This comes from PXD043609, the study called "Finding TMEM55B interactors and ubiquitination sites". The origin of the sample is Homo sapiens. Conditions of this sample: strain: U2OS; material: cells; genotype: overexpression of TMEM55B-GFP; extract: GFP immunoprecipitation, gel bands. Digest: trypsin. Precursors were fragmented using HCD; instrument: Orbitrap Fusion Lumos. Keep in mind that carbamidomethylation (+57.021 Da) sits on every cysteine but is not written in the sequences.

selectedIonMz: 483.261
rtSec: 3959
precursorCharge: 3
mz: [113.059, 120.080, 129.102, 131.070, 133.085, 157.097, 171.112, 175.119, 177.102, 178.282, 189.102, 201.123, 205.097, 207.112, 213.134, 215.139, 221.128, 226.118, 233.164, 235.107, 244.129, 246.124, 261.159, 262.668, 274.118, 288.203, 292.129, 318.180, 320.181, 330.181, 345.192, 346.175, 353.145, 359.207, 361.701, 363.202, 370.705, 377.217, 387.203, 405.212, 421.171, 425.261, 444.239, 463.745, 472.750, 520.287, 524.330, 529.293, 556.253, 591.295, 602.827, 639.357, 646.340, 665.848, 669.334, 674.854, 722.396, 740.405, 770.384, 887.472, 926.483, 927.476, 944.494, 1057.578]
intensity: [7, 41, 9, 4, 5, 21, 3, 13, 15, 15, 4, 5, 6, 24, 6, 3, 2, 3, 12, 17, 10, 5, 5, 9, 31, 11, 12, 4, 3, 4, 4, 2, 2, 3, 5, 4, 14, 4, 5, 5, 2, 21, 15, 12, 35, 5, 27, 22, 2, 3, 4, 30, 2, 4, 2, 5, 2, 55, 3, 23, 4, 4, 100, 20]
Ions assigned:
y1 +R	175.119
y2 +I	288.203
y3 +H	425.261
y3++	213.134
y4 +V	524.330
y4++	262.668
y5 +D	639.357
y5++	320.181
y6 +T	740.405
y6++	370.705
y7 +F	887.472
y7++	444.239
y8 +G	944.494
y8++	472.750
y9 +L	1057.578
y9++	529.293
y10++ +F	602.827
y11++ +S	646.340
y12++ +G	674.854
b2 +VG	157.097
b3 +S	244.129
y6-H2O	722.396
y6-H2O++	361.701
y8-H2O	926.483
y8-H2O++	463.745
y9-H2O++	520.287
y12-H2O++	665.848
b3-H2O	226.118
a2	129.102
internal-LG	171.112
internal-GF-CO	177.102
internal-GF	205.097
internal-SF-CO	207.112
internal-FL-CO	233.164
internal-SF	235.107
internal-FL	261.159
internal-GSF-H2O	274.118
internal-GSF	292.129
internal-FLG	318.180
internal-GSFL	405.212
internal-GFTD	421.171
immonium F	120.080
Match: VGSFLGFTDVHIR
How sure: 99%
PTMs: none | Matched intensity: 88% | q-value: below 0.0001 | Source protein: Guanine nucleotide exchange factor subunit RIC1 (RIC1, Q4ADV7) | Residues: 195-207 | Species: Homo sapiens | Observed mass: 1446.761 Da